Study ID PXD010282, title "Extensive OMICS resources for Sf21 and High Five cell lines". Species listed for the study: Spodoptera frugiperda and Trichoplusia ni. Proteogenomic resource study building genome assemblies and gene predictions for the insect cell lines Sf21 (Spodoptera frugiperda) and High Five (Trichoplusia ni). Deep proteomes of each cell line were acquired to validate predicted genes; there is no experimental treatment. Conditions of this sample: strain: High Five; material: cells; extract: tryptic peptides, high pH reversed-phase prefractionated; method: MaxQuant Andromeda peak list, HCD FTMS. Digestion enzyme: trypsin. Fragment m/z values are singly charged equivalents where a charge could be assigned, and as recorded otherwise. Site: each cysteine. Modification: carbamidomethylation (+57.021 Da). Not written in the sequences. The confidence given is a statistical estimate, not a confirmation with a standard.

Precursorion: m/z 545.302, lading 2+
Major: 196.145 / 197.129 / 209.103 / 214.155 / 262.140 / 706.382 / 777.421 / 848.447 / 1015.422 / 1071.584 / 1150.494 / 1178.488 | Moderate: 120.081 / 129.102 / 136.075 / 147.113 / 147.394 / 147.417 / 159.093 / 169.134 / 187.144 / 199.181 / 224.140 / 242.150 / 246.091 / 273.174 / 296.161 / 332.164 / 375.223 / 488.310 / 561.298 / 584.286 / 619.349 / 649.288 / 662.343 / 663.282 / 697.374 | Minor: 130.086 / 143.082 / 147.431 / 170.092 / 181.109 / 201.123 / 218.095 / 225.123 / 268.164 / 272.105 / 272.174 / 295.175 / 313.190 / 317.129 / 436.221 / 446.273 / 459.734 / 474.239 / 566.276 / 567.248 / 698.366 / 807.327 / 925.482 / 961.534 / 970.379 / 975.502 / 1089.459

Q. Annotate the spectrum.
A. 147.113: y1 +K, 262.140: y2 +D, 375.223: y3 +L, 488.310: y4 +L, 619.349: y5 +M, 706.382: y6 +S, 777.421: y7 +A, 848.447: y8 +A, 961.534: y9 +L, 242.150: b2 +QL, 313.190: b3 +A, 129.102: y1-H2O, 130.086: y1-NH3, 224.140: b2-H2O, 225.123: b2-NH3, 295.175: b3-H2O, 296.161: b3-NH3, 584.286: b6-H2O, 697.374: b7-H2O, 698.366: b7-NH3, 925.482: b9-H2O, 214.155: a2, 143.082: int AA, 332.164: int SML

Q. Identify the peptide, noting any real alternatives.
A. QLAASMLLDK [secure, 99%]

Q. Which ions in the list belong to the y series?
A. y1, y2, y3, y4, y5, y6, y7, y8 and y9.

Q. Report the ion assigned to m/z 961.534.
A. m/z 961.534 represents y9, namely the last 9 residues (LAASMLLDK), charge 1+.

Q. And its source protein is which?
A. Cytoplasmic FMR1-interacting protein (LOC113509040, A0A7E5X5P1, Trichoplusia ni), residues 737 to 746.

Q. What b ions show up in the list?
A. b2 and b3.